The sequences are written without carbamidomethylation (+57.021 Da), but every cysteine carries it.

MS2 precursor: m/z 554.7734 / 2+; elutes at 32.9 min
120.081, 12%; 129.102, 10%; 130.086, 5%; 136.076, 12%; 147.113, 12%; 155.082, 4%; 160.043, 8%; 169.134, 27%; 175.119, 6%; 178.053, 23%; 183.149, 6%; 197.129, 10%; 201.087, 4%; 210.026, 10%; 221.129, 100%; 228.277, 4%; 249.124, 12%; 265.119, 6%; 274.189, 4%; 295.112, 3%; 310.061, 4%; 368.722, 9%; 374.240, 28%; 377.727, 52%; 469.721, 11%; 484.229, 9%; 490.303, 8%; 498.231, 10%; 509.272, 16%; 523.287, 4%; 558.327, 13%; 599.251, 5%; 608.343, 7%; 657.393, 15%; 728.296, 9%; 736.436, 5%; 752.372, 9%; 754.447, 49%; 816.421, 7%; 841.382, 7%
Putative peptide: LGPLEDHGDR
Chance of being right: 90%
Mods: none
Chemical formula: C46H73N15O17
Calculated mass: 1107.5309 Da
Precursor mass error: +1.2 ppm
Intensity explained: 10%
Cleavages seen: 7 of 9
Measured neutral mass: 1107.532 Da
Order not fixed by the main ion series: H7-D9
Interpreted peaks:
y8^2	469.721
y9^2	498.231
y4	484.229
y6	728.296
y7	841.382
y1	175.119
y5	599.251

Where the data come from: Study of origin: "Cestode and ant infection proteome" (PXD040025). The sample analysed here came from Temnothorax nylanderi. The digest was prepared with trypsin. MS instrument: Q Exactive HF | fragmentation: HCD.